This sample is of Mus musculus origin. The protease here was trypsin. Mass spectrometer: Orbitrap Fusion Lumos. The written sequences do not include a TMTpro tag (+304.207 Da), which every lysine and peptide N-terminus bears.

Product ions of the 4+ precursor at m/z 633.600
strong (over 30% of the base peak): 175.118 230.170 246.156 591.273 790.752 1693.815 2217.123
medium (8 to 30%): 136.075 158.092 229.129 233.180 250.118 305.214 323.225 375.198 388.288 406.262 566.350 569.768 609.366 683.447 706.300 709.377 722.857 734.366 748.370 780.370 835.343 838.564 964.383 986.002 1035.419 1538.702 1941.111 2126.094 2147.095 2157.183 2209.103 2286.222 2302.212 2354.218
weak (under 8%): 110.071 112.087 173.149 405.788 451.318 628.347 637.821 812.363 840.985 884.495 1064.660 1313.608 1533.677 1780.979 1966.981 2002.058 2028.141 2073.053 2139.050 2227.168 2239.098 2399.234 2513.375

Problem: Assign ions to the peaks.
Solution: imm R-NH3 at 112.087, y1-NH3 at 158.092, y1 at 175.118, y2-NH3 at 229.129, y2 at 246.156, cleaved tag at 305.214, y3 at 375.198, b1 at 406.262, b7+++ at 566.350, y5 at 591.273, b8+++ at 609.366, y6 at 706.300, y13+++ at 709.377, y10++ at 734.366, y7 at 835.343, b2 at 838.564, y8 at 964.383, y9 at 1035.419, b4 at 1064.660, y12 at 1693.815, b9 at 1941.111, b10 at 2028.141, b11 at 2157.183, b12 at 2286.222

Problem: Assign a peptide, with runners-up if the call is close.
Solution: TKPEKAEEDSEEAR
Confidence: confident, 99%

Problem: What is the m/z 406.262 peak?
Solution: Ion b1 is the peak at m/z 406.262: the first residue (T), charge 1+.